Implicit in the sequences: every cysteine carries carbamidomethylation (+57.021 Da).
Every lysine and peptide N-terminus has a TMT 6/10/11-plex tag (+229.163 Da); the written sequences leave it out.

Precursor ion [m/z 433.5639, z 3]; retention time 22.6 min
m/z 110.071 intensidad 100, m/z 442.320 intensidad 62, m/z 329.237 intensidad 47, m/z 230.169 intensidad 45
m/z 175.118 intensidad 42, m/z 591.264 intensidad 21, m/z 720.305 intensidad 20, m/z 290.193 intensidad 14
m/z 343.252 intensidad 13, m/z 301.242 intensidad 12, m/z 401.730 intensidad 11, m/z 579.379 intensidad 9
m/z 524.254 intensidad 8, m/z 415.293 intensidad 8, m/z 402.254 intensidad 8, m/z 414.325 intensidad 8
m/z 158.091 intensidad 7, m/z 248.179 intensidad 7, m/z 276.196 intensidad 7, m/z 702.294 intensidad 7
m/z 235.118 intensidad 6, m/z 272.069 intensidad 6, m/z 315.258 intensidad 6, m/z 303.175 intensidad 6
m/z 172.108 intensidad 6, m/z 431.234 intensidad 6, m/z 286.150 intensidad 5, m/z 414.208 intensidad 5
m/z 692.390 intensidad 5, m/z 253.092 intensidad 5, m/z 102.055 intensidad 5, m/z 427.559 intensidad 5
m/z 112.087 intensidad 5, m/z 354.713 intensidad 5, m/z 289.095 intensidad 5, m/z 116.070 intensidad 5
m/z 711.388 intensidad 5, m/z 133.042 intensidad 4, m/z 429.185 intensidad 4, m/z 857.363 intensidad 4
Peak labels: 175.118 y1 | 303.175 y2 | 431.234 y3 | 591.264 y4 | 720.305 y5 | 857.363 y6 | 429.185 y6++ | 329.237 b1 | 442.320 b2 | 579.379 b3 | 290.193 b3++ | 354.713 b4++ | 158.091 y1-NH3 | 286.150 y2-NH3 | 414.208 y3-NH3 | 702.294 y5-H2O | 301.242 a1 | 414.325 a2 | 427.559 parent-H2O+++ | 289.095 int. CQ | 102.055 Imm-E | 110.071 Imm-H | 112.087 Imm-R-NH3 | 133.042 Imm-C(cam) | 230.169 cleaved tag
Suggested sequence: VIHECQQR
Assignment confidence: 99%
Could also be: none in contention
Formula: C51[13C]4H92N17[15N]O16S; Calculated monoisotopic mass: 1297.6764 Da; Error: -5.0 ppm; Explained intensity: 81%; Backbone bonds with an ion: 7 of 7; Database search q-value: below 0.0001; Protein: Cullin-2 (Cul2, Q9D4H8); Location: 262-269; Taxon: Mus musculus; Order taken from the database: none

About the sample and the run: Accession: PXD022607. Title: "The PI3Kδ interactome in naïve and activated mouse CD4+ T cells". The sample is from Mus musculus. Experimental condition: material: CD4+ T cell blasts; extract: streptavidin affinity purification; mixed: p110δ-AviTag vs control pull-down, unstimulated vs TCR-stimulated. Proteins were proteolysed with trypsin. Spectra from Q Exactive Plus, fragmentation method HCD.